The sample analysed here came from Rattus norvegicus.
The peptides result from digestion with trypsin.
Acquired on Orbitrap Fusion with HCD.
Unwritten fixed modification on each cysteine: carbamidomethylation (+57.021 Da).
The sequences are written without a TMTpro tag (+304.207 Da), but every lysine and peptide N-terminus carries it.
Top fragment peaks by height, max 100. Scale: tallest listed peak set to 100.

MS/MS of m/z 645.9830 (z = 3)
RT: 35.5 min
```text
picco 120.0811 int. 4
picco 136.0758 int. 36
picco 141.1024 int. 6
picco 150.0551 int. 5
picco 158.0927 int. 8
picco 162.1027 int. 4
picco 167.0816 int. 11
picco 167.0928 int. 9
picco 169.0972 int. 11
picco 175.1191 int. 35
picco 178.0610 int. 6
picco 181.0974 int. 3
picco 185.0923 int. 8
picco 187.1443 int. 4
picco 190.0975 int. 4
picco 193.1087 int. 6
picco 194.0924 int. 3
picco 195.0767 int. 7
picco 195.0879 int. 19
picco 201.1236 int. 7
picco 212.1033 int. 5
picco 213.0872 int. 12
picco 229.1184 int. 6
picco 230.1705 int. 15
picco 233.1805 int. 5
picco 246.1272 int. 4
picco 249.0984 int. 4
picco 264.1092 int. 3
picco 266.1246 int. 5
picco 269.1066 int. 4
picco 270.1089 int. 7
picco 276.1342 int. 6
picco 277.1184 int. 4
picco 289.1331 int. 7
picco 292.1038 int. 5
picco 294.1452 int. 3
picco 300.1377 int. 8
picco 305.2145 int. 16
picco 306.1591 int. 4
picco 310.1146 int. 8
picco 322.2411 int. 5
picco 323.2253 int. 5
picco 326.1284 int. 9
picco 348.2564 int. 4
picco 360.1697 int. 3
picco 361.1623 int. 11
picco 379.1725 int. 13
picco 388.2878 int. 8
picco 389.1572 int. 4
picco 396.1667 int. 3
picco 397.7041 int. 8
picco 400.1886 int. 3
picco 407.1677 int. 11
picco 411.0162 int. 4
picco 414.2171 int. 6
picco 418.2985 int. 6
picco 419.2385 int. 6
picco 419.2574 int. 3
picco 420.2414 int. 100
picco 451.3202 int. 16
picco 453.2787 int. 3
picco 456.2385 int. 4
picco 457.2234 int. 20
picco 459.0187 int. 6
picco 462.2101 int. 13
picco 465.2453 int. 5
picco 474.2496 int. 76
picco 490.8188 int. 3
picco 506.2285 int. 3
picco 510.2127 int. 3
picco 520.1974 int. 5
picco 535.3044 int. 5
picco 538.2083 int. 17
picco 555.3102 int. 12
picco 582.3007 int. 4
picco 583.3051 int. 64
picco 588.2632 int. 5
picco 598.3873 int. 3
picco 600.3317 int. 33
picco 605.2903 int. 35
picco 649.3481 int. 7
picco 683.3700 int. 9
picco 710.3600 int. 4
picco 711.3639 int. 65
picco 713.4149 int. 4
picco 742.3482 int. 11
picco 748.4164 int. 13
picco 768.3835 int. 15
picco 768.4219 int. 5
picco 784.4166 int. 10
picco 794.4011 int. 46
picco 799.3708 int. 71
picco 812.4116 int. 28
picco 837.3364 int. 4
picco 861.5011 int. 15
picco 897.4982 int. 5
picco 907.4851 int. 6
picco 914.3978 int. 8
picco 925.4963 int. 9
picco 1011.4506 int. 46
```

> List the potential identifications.
DYQTLPDGHMPAMR
Probability: 99%

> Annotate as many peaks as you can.
immonium Y: 136.0758
int PA-CO: 141.1024
y1-NH3: 158.0927
int GH-CO: 167.0928
int PA: 169.0972
y1: 175.1191
int PD-CO: 185.0923
int GH: 195.0879
int PD: 213.0872
y4-NH3++: 229.1184
int HM: 269.1066
int PDG: 270.1089
y2-NH3: 289.1331
int MPA: 300.1377
intact tag: 305.2145
y2: 306.1591
int DGH: 310.1146
int GHM: 326.1284
y3-NH3: 360.1697
y7++: 400.1886
int PDGH: 407.1677
b1: 420.2414
y4-H2O: 456.2385
y4-NH3: 457.2234
y4: 474.2496
y9++: 506.2285
int PDGHM: 538.2083
a2: 555.3102
b2: 583.3051
y5-NH3: 588.2632
y5: 605.2903
a3: 683.3700
b3: 711.3639
y6: 742.3482
a4: 784.4166
b4-H2O: 794.4011
y7: 799.3708
b4: 812.4116
a5: 897.4982
b5-H2O: 907.4851
y8: 914.3978
b5: 925.4963
y9: 1011.4506

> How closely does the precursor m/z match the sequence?
The theoretical m/z is 645.9841, which gives an error of -1.6 ppm.

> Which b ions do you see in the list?
b1, b2, b3, b4 and b5.